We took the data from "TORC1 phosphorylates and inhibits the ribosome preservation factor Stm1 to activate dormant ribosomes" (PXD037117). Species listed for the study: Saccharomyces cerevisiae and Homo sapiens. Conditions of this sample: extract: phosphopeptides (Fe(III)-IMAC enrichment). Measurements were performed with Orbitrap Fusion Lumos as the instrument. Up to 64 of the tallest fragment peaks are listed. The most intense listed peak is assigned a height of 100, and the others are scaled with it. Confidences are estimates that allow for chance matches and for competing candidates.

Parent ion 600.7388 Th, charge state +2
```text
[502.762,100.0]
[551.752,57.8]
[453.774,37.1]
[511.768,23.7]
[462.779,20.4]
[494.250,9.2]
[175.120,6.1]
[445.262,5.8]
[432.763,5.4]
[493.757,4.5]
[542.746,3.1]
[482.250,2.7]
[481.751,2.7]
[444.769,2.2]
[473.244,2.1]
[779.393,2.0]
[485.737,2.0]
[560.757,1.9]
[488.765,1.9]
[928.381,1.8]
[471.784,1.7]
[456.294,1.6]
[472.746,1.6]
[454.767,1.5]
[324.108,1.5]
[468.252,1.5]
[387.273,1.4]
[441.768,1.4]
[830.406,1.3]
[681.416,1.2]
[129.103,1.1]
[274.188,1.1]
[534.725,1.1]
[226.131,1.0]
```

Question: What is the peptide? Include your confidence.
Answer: S[Phospho]RS[Phospho]RS[Phospho]LVR (99%)

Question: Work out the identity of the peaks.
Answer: y(1) (175.120), b(2)-H3PO4 (226.131), y(2) (274.188), b(2) (324.108), y(3) (387.273), y(4)-H3PO4 (456.294), y(7)-H3PO4++ (468.252), p-H3PO4++ (551.752), y(6)-H3PO4 (779.393), b(7)-H3PO4 (928.381)

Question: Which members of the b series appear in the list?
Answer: b2.

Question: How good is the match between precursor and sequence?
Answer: The expected m/z is 600.7380, making the error +1.3 ppm.

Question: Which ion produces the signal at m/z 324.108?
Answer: You are looking at b(2) at m/z 324.108, which corresponds to the first 2 residues (SR), charge 1+.

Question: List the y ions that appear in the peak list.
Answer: y1, y2 and y3.